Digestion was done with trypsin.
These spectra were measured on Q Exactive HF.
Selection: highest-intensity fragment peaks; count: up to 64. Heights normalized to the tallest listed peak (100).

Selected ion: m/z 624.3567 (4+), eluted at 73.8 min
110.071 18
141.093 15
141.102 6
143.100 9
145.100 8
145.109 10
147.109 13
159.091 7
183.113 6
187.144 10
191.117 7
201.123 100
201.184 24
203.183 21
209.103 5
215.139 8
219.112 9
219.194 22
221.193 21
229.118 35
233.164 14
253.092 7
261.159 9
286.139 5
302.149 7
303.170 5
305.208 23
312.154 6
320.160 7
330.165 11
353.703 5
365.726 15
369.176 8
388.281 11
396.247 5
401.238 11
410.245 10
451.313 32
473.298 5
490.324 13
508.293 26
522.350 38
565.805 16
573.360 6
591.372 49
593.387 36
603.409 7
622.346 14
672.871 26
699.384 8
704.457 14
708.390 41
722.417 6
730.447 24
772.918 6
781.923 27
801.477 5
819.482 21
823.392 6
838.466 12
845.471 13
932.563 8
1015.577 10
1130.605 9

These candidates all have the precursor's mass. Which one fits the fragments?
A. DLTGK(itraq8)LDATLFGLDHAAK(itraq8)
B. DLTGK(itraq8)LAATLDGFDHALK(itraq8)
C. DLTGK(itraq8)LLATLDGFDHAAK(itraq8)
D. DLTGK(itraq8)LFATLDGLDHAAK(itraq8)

D
b and y ions matched in the spectrum: 16 for A, 9 for B, 14 for C and 21 for D.

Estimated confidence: 0.99
Annotated peaks:
110.071	Imm-H
187.144	LT-CO internal
191.117	FA-CO internal
201.123	a2
209.103	HA internal
215.139	LT internal
219.112	FA internal
229.118	b2
233.164	LF-CO internal
253.092	DH internal
261.159	LF internal
286.139	LDG internal
302.149	FAT-H2O internal
305.208	whole tag
312.154	b3-H2O
320.160	FAT internal
330.165	b3
365.726	y4++
369.176	b4-H2O
401.238	b5-H2O++
410.245	b5++
451.313	y1
490.324	GK(itraq8) internal
508.293	y7++
522.350	y2
565.805	y8++
573.360	TGK(itraq8)-H2O internal
591.372	TGK(itraq8) internal
593.387	y3
603.409	GK(itraq8)L internal
622.346	y9++
672.871	y10++
699.384	y11-H2O++
704.457	LTGK(itraq8) internal
708.390	y11++
722.417	y15+++
730.447	y4
772.918	y12-H2O++
781.923	y12++
801.477	b5-H2O
819.482	b5
838.466	y13++
845.471	y5
932.563	b6
1015.577	y7
1130.605	y8